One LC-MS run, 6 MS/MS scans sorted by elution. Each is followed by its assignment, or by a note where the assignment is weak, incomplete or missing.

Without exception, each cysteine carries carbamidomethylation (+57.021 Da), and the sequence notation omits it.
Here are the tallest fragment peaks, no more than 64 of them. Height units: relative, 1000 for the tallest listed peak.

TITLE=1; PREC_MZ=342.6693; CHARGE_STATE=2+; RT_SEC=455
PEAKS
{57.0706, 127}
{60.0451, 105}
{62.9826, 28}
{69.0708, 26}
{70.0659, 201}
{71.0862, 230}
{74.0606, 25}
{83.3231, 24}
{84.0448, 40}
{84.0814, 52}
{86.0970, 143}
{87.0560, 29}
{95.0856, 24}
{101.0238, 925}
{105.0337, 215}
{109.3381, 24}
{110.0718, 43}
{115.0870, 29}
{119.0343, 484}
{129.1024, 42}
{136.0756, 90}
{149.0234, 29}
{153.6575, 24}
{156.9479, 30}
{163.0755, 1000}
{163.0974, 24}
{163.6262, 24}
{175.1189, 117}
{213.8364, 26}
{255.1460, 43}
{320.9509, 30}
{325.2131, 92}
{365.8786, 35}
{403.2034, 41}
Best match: no confident match

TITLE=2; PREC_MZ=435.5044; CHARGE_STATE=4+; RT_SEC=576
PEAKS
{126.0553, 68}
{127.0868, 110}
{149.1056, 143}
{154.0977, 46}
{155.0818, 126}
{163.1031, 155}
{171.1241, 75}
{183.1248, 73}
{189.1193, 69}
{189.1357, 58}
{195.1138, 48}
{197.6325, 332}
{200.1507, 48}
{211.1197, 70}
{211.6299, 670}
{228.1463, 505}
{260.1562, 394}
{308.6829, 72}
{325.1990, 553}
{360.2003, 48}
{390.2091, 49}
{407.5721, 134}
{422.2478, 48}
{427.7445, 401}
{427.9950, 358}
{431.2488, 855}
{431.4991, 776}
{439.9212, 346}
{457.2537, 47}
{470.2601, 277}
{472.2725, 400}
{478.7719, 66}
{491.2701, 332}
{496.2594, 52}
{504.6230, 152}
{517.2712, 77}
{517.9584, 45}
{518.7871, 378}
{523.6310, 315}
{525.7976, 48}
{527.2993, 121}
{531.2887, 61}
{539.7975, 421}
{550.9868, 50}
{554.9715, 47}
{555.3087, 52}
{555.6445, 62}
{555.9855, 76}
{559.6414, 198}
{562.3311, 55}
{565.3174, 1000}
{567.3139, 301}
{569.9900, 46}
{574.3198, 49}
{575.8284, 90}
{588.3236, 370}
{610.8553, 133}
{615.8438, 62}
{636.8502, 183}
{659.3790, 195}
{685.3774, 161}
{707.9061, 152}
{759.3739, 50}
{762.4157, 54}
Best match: none found

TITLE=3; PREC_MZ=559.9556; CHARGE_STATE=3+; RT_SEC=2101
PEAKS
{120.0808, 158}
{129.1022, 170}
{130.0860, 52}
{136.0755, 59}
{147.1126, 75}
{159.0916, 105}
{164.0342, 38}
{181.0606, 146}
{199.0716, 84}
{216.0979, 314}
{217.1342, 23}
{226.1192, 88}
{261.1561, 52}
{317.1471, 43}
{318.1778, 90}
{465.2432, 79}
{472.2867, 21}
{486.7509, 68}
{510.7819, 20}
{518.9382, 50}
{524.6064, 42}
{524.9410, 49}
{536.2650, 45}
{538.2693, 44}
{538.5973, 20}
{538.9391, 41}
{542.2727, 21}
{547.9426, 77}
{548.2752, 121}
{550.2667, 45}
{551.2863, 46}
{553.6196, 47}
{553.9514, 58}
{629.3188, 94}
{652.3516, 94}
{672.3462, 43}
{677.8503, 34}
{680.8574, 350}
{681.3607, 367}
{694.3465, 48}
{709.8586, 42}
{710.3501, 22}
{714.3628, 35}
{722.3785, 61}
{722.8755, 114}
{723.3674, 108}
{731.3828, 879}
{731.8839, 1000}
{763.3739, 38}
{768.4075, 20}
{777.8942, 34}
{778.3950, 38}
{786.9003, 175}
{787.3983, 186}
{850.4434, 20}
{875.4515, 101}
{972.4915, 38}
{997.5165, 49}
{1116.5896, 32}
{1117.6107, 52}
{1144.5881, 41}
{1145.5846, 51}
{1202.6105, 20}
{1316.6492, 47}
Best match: not identified

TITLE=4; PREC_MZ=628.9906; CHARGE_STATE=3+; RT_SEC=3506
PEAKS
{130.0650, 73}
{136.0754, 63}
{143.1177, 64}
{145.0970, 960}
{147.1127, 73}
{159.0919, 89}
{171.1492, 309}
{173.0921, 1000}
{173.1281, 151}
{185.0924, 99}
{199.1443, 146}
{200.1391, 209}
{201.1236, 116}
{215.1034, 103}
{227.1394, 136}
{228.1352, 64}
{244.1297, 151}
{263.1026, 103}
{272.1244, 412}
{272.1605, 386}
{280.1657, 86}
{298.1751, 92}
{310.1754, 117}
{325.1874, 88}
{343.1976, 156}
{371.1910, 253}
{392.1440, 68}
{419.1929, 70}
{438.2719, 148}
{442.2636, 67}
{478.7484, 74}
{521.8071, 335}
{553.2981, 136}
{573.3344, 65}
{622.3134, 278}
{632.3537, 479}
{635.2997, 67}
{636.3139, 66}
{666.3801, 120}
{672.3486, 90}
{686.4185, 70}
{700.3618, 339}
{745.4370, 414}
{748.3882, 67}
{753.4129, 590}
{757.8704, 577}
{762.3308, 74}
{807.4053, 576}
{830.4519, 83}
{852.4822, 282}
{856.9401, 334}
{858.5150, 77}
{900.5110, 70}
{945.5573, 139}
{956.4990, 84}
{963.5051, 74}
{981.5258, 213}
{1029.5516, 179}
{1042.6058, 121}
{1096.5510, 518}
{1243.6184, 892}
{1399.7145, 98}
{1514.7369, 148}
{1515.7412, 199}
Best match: unknown

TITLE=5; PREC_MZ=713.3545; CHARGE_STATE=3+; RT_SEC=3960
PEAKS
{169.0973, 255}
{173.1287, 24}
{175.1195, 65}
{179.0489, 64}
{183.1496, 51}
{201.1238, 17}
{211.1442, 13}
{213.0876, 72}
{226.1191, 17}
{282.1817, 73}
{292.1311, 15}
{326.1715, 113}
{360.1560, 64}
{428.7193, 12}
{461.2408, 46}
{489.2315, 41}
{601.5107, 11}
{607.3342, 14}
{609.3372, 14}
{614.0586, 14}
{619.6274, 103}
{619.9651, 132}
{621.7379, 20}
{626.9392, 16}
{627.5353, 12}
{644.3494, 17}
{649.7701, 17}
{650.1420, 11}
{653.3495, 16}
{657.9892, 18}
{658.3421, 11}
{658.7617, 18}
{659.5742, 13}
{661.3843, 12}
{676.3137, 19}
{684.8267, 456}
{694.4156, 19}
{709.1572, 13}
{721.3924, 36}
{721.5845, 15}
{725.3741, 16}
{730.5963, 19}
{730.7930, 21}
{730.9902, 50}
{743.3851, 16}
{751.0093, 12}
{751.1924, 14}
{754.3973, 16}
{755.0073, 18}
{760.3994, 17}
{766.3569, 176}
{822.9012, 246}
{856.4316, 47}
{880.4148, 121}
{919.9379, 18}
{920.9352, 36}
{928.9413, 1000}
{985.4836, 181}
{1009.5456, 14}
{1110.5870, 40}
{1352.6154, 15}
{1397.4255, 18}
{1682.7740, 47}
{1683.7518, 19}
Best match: APLPDLYPFGTMR[+14.0157]GGGFGDR - 90%
Modifications: methylation on R13 | Molecular formula: C97H144N26O27S
Labelled peaks: 175.1195 y1 | 684.8267 y13++ | 766.3569 y14++ | 880.4148 y16++ | 928.9413 y17++ | 619.6274 y17+++ | 985.4836 y18++ | 169.0973 b2 | 282.1817 b3 | 676.3137 y13-NH3++ | 919.9379 y17-H2O++ | 183.1496 internal PL-CO | 211.1442 internal PL | 213.0876 internal PD | 326.1715 internal LPD | 489.2315 internal PDLY | 619.9651 y17+++ iso1

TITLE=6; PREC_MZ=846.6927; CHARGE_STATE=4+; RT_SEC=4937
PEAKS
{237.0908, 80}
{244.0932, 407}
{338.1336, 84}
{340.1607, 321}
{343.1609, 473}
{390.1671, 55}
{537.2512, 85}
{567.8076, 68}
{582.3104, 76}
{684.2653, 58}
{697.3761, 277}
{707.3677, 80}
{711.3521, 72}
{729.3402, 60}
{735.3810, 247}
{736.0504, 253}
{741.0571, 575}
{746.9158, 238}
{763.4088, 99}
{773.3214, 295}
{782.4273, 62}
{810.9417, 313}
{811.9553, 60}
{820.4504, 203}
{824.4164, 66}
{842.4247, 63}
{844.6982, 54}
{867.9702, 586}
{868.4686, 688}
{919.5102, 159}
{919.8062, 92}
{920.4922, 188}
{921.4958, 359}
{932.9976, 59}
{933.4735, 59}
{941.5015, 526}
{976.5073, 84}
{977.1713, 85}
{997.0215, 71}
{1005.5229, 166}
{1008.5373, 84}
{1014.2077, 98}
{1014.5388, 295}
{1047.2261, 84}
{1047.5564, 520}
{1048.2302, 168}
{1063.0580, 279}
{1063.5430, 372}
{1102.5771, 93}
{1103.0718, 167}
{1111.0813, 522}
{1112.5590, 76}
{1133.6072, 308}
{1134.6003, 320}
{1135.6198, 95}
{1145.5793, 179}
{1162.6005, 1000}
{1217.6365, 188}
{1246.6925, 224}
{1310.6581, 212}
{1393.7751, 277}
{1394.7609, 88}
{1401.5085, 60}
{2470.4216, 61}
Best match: NEVIGIHWGGVPNEFNGAVFINENVRNFLK - 90%
Modifications: none | Molecular formula: C155H231N43O43
Labelled peaks: 1133.6072 y9 | 1246.6925 y10 | 1393.7751 y11 | 697.3761 y11++ | 746.9158 y12++ | 782.4273 y13++ | 810.9417 y14++ | 867.9702 y15++ | 941.5015 y16++ | 1063.0580 y18++ | 1014.5388 y27+++ | 1047.5564 y28+++ | 244.0932 b2 | 343.1609 b3 | 763.4088 b7 | 1063.5430 b10 | 1162.6005 b11 | 932.9976 y16-NH3++ | 997.0215 y17-H2O++ | 1102.5771 y19-H2O++ | 1103.0718 y19-NH3++ | 1145.5793 b11-NH3 | 1134.6003 a11 | 842.4247 precursor-NH3++++ | 868.4686 y15++ iso1

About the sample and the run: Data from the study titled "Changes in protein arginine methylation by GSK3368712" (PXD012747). The sample is from Homo sapiens. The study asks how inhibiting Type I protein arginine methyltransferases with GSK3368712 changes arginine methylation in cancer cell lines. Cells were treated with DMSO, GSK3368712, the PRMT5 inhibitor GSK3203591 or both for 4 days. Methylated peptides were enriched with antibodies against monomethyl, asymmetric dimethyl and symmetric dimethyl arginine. The protease here was trypsin. Note that fragmentation was by HCD.